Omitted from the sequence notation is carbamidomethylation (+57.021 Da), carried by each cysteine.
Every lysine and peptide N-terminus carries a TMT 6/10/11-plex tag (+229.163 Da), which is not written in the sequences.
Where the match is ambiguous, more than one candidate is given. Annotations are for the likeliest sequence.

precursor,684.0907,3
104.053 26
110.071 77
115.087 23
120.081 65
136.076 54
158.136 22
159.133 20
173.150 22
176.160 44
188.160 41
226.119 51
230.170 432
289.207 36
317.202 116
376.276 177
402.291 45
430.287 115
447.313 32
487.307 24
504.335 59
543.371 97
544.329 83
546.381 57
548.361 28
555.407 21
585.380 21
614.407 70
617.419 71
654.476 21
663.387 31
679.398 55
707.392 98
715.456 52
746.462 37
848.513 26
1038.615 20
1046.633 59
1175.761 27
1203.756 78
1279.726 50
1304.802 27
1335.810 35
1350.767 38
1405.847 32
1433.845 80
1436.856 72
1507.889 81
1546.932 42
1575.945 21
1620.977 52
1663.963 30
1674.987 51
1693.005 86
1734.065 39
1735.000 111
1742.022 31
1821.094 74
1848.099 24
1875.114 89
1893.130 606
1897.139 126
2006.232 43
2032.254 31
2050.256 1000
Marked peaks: 376.276 y1; 504.335 y2; 617.419 y3; 746.462 y4; 1335.810 y7; 1436.856 y8; 1507.889 y9; 1620.977 y10; 1734.065 y11; 317.202 b1; 430.287 b2; 543.371 b3; 614.407 b4; 715.456 b5; 1203.756 b7; 1304.802 b8; 1433.845 b9; 1546.932 b10; 1674.987 b11; 487.307 y2-NH3; 289.207 a1; 402.291 a2; 1175.761 a7; 1405.847 a9; 2050.256 precursor; 104.053 immonium M; 230.170 tag ion
Suggested sequence: SLLATMKTELQK
P(correct): 99%
Theoretical neutral mass: 2049.2476 Da; Precursor mass error: +1.3 ppm; Intensity explained: 56%; Bond coverage: 10 of 11; Organism: Homo sapiens; Residues whose order the peaks leave open: M6-K7

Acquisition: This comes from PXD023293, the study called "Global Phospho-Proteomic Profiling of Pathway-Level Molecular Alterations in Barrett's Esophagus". In terms of species, the sample is from Homo sapiens. Sample details: material: esophageal biopsy; multiplexed: Barrett's esophagus, paired adjacent normal and non-Barrett's control biopsies. Protease for the digest: trypsin. Recorded on Q Exactive HF-X. Processing: isotope clusters collapsed and converted to charge 1; other peaks left as measured.